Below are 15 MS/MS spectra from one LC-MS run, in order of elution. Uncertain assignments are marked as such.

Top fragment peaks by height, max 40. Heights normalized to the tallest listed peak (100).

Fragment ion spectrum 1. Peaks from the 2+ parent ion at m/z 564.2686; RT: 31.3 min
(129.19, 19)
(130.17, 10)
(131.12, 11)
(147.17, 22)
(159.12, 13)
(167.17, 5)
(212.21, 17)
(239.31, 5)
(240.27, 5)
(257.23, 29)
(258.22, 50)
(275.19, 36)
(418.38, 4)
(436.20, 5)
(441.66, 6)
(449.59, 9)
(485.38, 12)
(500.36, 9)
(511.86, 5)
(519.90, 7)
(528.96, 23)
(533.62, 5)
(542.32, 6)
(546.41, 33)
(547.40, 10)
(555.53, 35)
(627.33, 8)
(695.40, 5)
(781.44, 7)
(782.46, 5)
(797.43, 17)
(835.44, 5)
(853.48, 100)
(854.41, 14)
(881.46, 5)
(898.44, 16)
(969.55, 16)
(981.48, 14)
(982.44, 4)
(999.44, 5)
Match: ASATGLGGTDQK with a sodium ion in place of a proton (+21.982 Da) (unlocalised), 0.90
Annotation: y1-H2O = 129.19 | a2 = 131.12 | y1 = 147.17 | b2 = 159.12 | b3-H2O = 212.21 | y2-H2O = 257.23 | y2-NH3 = 258.22 | y2 = 275.19 | y10++ = 485.38 | y11-H2O++ = 519.90 | y11++ = 528.96 | parent-H2O++ = 555.53 | y6 = 627.33 | y8 = 797.43 | b10-H2O = 835.44 | b10 = 853.48 | b10 M+1 = 854.41 | y9-NH3 = 881.46 | y9 = 898.44 | y10 = 969.55 | b11 = 981.48 | b11 M+1 = 982.44

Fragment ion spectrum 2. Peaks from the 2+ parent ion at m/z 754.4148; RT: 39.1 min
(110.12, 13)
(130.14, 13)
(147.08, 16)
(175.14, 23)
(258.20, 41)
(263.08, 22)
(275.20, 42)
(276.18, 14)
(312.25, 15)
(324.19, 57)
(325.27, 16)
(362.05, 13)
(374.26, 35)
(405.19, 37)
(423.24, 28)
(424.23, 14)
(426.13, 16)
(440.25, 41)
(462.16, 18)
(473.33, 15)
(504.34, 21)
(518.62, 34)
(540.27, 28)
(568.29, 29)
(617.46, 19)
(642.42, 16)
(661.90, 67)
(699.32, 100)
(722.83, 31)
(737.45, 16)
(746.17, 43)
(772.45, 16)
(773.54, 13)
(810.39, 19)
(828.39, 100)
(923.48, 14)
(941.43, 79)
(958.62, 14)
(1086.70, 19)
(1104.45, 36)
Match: ADHVQK[Carbamidomethyl]GEIVVGAK, 0.75; else something unlisted, 0.25
Annotation: imm. H = 110.12 | y1-NH3 = 130.14 | y1 = 147.08 | y3 = 275.20 | b3 = 324.19 | y4 = 374.26 | b4-H2O = 405.19 | b4 = 423.24 | y5 = 473.33 | b9++ = 518.62 | y6-H2O or b10++ = 568.29 | b11++ = 617.46 | y8 = 772.45

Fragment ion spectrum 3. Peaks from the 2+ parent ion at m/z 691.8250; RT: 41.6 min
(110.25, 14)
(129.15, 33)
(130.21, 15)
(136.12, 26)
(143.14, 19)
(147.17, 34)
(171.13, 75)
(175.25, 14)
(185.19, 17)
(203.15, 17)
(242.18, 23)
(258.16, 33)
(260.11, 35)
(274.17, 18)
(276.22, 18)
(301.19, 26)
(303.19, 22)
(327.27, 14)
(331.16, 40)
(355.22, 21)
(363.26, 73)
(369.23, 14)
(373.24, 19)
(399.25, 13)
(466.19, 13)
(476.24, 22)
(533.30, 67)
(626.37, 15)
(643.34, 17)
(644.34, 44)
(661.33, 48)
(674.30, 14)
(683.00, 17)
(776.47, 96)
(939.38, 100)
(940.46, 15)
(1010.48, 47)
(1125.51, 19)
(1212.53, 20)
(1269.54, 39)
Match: IGSDAYN[Deamidated]QGLSEK, 0.99
Cleavages seen: 12 of 12; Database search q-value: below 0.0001; Order not fixed by the main ion series: none
Annotation: y1-H2O = 129.15 | imm. Y = 136.12 | a2 = 143.14 | y1 = 147.17 | b2 = 171.13 | b3 = 258.16 | y2 = 276.22 | y6++ = 331.16 | b4-H2O = 355.22 | y3 = 363.26 | b4 = 373.24 | y4 = 476.24 | y5 = 533.30 | y12-H2O++ = 626.37 | y6-H2O = 643.34 | y6-NH3 = 644.34 | y6 = 661.33 | parent-H2O++ = 683.00 | y7 = 776.47 | y8 = 939.38 | y8 M+1 = 940.46 | y9 = 1010.48 | y10 = 1125.51 | y11 = 1212.53 | y12 = 1269.54

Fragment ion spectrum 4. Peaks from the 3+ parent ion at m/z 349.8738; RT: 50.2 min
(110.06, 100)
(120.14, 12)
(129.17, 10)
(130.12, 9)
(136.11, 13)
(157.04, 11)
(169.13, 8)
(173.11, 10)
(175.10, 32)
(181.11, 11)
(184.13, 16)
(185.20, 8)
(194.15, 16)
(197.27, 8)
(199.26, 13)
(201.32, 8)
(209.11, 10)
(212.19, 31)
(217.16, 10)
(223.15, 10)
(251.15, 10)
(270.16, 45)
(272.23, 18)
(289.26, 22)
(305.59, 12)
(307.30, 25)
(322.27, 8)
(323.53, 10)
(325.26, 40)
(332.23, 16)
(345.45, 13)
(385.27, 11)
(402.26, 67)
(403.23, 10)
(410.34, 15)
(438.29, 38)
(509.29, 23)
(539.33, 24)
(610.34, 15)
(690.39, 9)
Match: QT[Dehydrated]LLAHLNR, 0.90
Cleavages seen: 7 of 8; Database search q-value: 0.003; Order not fixed by the main ion series: Q1-T2
Annotation: imm. H = 110.06 | y1 = 175.10 | a2 = 184.13 | b2-H2O = 194.15 | b2 = 212.19 | y4++ = 270.16 | y2 = 289.26 | b3 = 325.26 | y3-NH3 = 385.27 | y3 = 402.26 | y3 M+1 = 403.23 | b4 = 438.29 | b5 = 509.29 | y4 = 539.33 | y5 = 610.34

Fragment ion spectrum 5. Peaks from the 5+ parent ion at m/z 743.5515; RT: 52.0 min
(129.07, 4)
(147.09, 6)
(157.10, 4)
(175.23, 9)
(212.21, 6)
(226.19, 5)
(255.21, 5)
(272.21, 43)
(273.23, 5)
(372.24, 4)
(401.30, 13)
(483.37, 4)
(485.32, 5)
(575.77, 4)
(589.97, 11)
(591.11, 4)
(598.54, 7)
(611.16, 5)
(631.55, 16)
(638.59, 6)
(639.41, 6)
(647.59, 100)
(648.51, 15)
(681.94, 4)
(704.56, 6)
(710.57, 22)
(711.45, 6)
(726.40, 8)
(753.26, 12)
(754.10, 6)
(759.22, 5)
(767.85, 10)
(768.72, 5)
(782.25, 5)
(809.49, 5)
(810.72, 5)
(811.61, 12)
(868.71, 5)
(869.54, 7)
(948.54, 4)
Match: REVRPPAGWEDPNGTNNSDSN[Deamidated]GTPQAPRPVDEPR, 0.30; else REVRPPAGWEDPN[Deamidated]GTNNSDSNGTPQAPRPVDEPR, 0.05; else something unlisted, 0.65
Annotation under the best match: y1-H2O = 157.10 | y1 = 175.23 | y2-NH3 = 255.21 | y2 = 272.21 | y3 = 401.30 | y8++ = 483.37 | b10++ = 589.97 | y11++ = 631.55 | b5 = 638.59 | b11++ = 647.59 | y12++ = 681.94 | y13++ = 710.57 | b13++ = 753.26 | y14++ = 767.85 | y15++ = 811.61 | y7 = 868.71 | y8-NH3 = 948.54

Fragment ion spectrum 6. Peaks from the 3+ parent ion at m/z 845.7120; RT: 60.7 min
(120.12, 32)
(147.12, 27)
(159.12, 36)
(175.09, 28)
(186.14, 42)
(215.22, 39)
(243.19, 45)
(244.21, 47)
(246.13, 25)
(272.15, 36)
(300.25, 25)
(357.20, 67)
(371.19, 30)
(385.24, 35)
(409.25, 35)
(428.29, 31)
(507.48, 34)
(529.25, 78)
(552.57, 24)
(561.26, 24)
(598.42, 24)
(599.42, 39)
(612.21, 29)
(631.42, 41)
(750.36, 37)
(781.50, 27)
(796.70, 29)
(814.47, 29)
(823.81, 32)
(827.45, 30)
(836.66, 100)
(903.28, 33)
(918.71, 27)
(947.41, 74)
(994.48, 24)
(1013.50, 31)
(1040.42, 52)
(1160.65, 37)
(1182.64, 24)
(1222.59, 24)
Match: LENVSVGC[Carbamidomethyl]C[Carbamidomethyl]GMAGTYGHELTNHK isolated at M+1, 0.65; else something unlisted, 0.35
Annotation: y1 = 147.12 | a2 = 215.22 | b2 = 243.19 | b3 = 357.20 | y6++ = 371.19 | y5 = 612.21 | b22+++ = 796.70 | y16++ = 918.71 | y19++ = 1040.42 | y10-NH3 = 1182.64

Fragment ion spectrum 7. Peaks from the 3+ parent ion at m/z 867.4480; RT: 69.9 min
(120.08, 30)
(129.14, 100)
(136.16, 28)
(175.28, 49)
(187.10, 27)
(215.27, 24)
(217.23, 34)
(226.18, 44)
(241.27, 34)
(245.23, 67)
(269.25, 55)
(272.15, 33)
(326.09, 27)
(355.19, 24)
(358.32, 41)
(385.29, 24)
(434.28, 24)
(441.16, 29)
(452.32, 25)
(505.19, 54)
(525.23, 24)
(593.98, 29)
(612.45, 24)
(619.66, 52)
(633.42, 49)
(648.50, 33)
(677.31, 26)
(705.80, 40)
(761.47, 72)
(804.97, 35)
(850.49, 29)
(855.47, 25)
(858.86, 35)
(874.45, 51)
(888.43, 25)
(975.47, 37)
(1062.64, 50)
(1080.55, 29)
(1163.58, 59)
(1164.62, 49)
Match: EDKPT[Dehydrated]SSKPGAPFITSTLQQAASTR, 0.25; else EDKPTS[Dehydrated]SKPGAPFITSTLQQAASTR, 0.25; else EDKPTSS[Dehydrated]KPGAPFITSTLQQAASTR, 0.25; else ED[Dehydrated]KPTSSKPGAPFITSTLQQAASTR, 0.05; else something unlisted, 0.20
Annotation under the best match: imm. F = 120.08 | y1 = 175.28 | b3++ = 187.10 | a2 = 217.23 | b2 = 245.23 | b3-H2O = 355.19 | y4 = 434.28 | b4-H2O = 452.32 | y5 = 505.19 | a5 = 525.23 | a6 = 612.45 | y6 = 633.42 | y7 = 761.47 | b8 = 855.47 | y8 = 874.45 | y9 = 975.47 | y10 = 1062.64 | b11 = 1080.55 | y11 = 1163.58 | y11 M+1 = 1164.62

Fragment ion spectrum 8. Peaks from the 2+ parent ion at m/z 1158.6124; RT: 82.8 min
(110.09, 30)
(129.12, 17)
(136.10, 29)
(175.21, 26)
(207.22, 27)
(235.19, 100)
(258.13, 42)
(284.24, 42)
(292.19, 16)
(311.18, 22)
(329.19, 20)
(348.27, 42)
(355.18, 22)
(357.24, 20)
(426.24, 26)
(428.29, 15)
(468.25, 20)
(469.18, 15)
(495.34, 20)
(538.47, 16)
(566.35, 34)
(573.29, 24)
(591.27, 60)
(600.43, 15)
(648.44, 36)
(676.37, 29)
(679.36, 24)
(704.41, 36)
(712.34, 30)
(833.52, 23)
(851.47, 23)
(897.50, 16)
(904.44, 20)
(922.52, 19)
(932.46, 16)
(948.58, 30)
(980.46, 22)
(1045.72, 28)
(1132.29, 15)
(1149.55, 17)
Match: [Acetyl]-TNVPHIFAIGDIVGQPM[Oxidation]LAHK, 0.85; else something unlisted, 0.15
Cleavages seen: 11 of 20; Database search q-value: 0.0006; Order not fixed by the main ion series: T1-N2, P4-H5, I9-V13, G14-Q15, P16-M17, H20-K21
Annotation: imm. H = 110.09 | y1-H2O = 129.12 | b2 = 258.13 | y2 = 284.24 | a3 = 329.19 | y3 = 355.18 | b3 = 357.24 | a4 = 426.24 | y4 = 468.25 | b5-H2O = 573.29 | b5 = 591.27 | a6 = 676.37 | b6 = 704.41 | y6 = 712.34 | b7-H2O = 833.52 | b7 = 851.47 | y8 = 897.50 | b8-H2O = 904.44 | b8 = 922.52 | y18++ = 980.46 | parent-H2O++ = 1149.55

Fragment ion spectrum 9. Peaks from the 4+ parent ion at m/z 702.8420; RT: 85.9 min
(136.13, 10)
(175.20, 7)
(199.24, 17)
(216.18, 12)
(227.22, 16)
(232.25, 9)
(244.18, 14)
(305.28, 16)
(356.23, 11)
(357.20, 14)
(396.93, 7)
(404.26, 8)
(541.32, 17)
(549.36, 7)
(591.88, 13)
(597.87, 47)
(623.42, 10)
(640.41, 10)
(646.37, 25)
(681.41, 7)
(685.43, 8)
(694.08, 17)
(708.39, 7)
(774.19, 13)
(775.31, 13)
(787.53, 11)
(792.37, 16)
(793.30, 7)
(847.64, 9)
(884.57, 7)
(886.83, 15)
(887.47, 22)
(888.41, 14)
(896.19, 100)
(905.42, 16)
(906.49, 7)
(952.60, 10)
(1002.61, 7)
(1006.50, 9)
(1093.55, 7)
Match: NELSQYGILPEEW[Trp->Kynurenin]GGESQFVHVSAK, 0.85; else something unlisted, 0.15
Cleavages seen: 12 of 24; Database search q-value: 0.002; Order not fixed by the main ion series: N1-E2, S4-G7, E11-E16, S17-Q18, S23-K25
Annotation: imm. Y = 136.13 | a2 = 216.18 | b2 = 244.18 | y3 = 305.28 | b3 = 357.20 | b7++ = 396.93 | y4 = 404.26 | y5 = 541.32 | y16+++ = 597.87 | y12++ or y6-NH3 = 623.42 | y6 = 640.41 | y7 = 787.53 | b7 = 792.37 | b7 M+1 = 793.30 | y15++ = 847.64 | y16++ = 896.19 | b8 = 905.42 | b8 M+1 = 906.49 | y17++ = 952.60 | y9 = 1002.61

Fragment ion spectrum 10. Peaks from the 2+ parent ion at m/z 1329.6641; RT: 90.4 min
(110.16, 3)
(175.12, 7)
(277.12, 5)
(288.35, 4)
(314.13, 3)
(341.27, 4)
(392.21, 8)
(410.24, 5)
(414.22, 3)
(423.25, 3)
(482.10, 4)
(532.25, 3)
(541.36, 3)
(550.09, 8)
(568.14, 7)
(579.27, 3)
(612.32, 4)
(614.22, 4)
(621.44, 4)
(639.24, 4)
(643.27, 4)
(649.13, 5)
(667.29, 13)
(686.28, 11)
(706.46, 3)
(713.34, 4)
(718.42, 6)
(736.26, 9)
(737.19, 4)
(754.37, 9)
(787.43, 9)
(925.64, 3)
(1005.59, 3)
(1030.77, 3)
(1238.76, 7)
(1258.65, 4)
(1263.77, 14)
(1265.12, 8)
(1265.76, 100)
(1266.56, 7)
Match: [Carbamyl]-NHDTGVSPVFAGGIEYAITPEIATR, 0.40; else something unlisted, 0.60
Annotation: imm. H = 110.16 | y1 = 175.12 | b2-H2O = 277.12 | b3-H2O = 392.21 | b3 = 410.24 | b5-H2O = 550.09 | b5 = 568.14 | a6 = 639.24 | b6-H2O = 649.13 | b6 = 667.29 | y6 = 686.28 | b7-H2O = 736.26 | b7 = 754.37 | y7 = 787.43 | y11 = 1263.77 | b13-NH3 = 1265.76

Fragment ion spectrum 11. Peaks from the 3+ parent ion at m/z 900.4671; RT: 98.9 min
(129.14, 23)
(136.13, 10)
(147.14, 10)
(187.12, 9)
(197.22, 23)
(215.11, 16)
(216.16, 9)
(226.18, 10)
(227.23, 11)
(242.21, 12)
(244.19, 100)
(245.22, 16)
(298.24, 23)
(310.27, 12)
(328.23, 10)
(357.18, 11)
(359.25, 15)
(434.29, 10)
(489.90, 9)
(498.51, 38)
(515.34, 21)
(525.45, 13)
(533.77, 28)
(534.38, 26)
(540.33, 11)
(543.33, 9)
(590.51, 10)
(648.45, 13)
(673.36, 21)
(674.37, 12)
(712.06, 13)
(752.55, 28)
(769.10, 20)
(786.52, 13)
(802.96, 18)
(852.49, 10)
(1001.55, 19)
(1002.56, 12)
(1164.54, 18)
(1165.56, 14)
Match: [Delta:H(2)C(2)]-STLKPEGQQALDQLYSQLSNLDPK, 0.85; else something unlisted, 0.15
Cleavages seen: 14 of 23; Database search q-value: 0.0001; Order not fixed by the main ion series: S1-T2, K4-Q8, D12-Q13, S16-Q17, S19-L21
Annotation: y1-H2O = 129.14 | imm. Y = 136.13 | y1 = 147.14 | a2 = 187.12 | b2 = 215.11 | y2-H2O = 226.18 | y2-NH3 = 227.23 | y2 = 244.19 | b3-H2O = 310.27 | b3 = 328.23 | y3 = 359.25 | b8++ = 434.29 | b9++ = 498.51 | b10++ = 533.77 | b11++ = 590.51 | y6 = 673.36 | y6 M+1 = 674.37 | b13++ = 712.06 | y7 = 786.52 | y9 = 1001.55 | y9 M+1 = 1002.56 | y10 = 1164.54 | y10 M+1 = 1165.56

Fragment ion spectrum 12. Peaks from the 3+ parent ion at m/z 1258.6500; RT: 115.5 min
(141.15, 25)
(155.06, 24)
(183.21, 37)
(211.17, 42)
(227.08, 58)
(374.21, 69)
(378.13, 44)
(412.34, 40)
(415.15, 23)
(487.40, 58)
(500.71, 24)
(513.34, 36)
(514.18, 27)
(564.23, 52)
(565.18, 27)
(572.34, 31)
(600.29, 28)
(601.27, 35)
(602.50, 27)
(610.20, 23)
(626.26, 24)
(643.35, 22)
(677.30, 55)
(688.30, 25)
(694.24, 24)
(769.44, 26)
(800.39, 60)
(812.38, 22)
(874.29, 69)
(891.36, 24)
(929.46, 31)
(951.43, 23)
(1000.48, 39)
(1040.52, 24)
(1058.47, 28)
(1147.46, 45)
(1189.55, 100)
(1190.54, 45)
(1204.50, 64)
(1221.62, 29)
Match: K[Carbamidomethyl]ASQNTIEAFGPLLPEFLGGSADLAPSNLTLWSGSK, 0.25; else [Carbamidomethyl]-KASQNTIEAFGPLLPEFLGGSADLAPSNLTLWSGSK, 0.15; else something unlisted, 0.60
Annotation under the best match: y4 = 378.13 | b9++ = 500.71 | y5 = 564.23 | y6 = 677.30 | b7 = 800.39 | y8 = 891.36 | b8 = 929.46 | b17++ = 951.43 | b9 = 1000.48 | b10 = 1147.46 | y11 = 1189.55 | y11 M+1 = 1190.54 | b11 = 1204.50

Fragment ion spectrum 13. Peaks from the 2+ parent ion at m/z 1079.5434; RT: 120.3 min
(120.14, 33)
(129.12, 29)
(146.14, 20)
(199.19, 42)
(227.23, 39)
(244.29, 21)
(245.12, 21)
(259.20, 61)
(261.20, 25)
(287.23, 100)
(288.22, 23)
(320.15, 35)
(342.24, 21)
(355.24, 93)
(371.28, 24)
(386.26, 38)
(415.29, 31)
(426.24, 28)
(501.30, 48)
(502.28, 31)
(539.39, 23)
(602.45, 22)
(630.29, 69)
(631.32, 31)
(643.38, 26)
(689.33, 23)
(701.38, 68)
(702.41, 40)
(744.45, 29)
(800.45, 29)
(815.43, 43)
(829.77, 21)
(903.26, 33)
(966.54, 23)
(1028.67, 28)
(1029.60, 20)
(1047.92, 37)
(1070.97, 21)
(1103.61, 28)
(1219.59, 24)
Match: [Delta:H(2)C(2)]-IFVDEAVSELHTIQDM[Oxidation]LR, 0.40; else something unlisted, 0.60
Annotation: imm. F = 120.14 | a2 = 259.20 | b2 = 287.23 | y2 = 288.22 | b3 = 386.26 | b4 = 501.30 | a5 = 602.45 | b5 = 630.29 | b5 M+1 = 631.32 | b6 = 701.38 | b6 M+1 = 702.41 | b7 = 800.45 | y14++ = 829.77

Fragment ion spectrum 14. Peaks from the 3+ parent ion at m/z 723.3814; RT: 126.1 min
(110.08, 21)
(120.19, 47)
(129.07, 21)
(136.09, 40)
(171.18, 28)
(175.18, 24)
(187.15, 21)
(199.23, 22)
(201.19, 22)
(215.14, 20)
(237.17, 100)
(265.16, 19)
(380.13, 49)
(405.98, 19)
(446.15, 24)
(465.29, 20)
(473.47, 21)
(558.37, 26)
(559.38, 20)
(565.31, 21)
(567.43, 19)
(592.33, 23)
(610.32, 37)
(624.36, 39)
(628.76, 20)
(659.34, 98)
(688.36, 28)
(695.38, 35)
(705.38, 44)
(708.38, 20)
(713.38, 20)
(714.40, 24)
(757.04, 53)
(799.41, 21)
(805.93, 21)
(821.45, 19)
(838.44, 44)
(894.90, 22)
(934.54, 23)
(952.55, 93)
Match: TYDIYHGALAELIQLLGAGK and a sodium ion in place of a proton (+21.982 Da), position not fixed by the fragments, 0.90
Annotation: imm. H = 110.08 | y1-H2O = 129.07 | imm. Y = 136.09 | y2-NH3 = 187.15 | a2 = 237.17 | b2 = 265.16 | b3 = 380.13 | a4 = 465.29 | y6 = 558.37 | y12++ = 624.36 | b11++ = 628.76 | y14++ = 688.36 | y15++ = 757.04 | y8 = 799.41 | b14++ = 805.93 | y16++ = 838.44 | y17++ = 894.90 | y18++ = 952.55

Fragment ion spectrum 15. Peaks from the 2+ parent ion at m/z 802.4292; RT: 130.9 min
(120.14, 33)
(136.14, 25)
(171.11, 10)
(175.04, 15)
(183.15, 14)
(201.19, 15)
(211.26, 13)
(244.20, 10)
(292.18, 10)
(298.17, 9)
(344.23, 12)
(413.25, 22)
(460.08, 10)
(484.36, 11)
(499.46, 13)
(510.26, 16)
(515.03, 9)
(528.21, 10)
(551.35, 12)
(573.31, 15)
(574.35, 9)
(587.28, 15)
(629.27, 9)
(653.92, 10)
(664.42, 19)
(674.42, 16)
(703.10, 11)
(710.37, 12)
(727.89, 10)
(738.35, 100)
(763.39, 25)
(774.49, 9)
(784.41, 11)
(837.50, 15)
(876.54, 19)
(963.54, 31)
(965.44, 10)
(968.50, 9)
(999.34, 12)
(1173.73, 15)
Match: EMTS[Dehydrated]PLSLVISAFAR, 0.40; else EMT[Dehydrated]SPLSLVISAFAR, 0.35; else E[Dehydrated]MTSPLSLVISAFAR, 0.15
Annotation under the best match: imm. F = 120.14 | y1 = 175.04 | b3-H2O = 344.23 | b4-H2O = 413.25 | b5-H2O = 510.26 | b5 = 528.21 | y5 = 551.35 | y11++ = 587.28 | y6 = 664.42 | b7-H2O = 710.37 | y14++ = 738.35 | y7 = 763.39 | y8 = 876.54 | y9 = 963.54 | y11 = 1173.73

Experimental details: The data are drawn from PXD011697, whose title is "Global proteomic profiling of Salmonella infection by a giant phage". The study asks whether mass spectrometry can characterise the proteome of the giant Salmonella phage SPN3US during liquid infection of Salmonella Typhimurium. Cultures were infected with phage or mock-infected with buffer and sampled at several time points after infection. Whole-cell proteins were separated by SDS-PAGE and each lane was cut into slices for LC-MS/MS. Recorded for this sample: organism: Salmonella enterica serovar Typhimurium; material: cells; medium: M9CA medium with glucose. Cleavage enzyme: trypsin. Run on Orbitrap Fusion Lumos. MS2 resolution: low (0.5 m/z tolerance).